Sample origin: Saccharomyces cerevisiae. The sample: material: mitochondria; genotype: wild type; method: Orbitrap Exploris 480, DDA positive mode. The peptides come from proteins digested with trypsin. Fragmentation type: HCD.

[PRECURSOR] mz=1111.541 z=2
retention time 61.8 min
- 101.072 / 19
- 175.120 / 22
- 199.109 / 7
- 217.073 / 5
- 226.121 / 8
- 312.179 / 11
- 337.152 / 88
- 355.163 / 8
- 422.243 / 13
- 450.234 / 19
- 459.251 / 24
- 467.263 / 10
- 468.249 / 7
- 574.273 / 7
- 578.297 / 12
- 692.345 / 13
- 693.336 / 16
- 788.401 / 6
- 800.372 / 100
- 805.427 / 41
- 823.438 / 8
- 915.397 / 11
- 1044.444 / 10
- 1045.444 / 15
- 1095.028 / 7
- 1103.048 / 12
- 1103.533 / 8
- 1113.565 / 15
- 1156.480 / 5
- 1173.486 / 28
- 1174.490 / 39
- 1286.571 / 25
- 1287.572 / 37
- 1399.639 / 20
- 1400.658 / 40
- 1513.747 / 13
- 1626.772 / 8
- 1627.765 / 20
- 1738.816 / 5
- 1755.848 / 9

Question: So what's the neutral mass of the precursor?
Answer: 2221.067 Da. Working: subtract the proton mass 1.00728 from the m/z, then multiply by 2.

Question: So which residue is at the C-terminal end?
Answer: Arginine (R)

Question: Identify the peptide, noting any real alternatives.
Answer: EPQLQNLLIEEDPEDFHR, confident

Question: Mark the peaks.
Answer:
imm Q 101.07
y1 175.12
a2 199.11
internal-PQ 226.12
y2 312.18
b3-H2O 337.15
b3 355.16
b4-H2O 450.23
y3 459.25
internal-PQLQ 467.26
b4 468.25
y4 574.27
b5-H2O 578.30
b6-H2O 692.35
y6 800.37
b7-H2O 805.43
b7 823.44
y7 915.40
y8 1044.44
y9 1173.49
y9 isotope 1174.49
y10 1286.57
y10 isotope 1287.57
y11 1399.64
y13 1626.77

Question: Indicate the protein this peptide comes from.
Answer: Small ribosomal subunit protein mS46 (RSM28, Q03430), residues 275 to 292.

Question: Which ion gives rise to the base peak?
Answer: Peak at m/z 800.372, assigned y6: the last 6 residues (PEDFHR), charge 1+.

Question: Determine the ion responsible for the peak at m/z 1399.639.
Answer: The identity of the m/z 1399.639 peak is y11: the last 11 residues (LIEEDPEDFHR), charge 1+.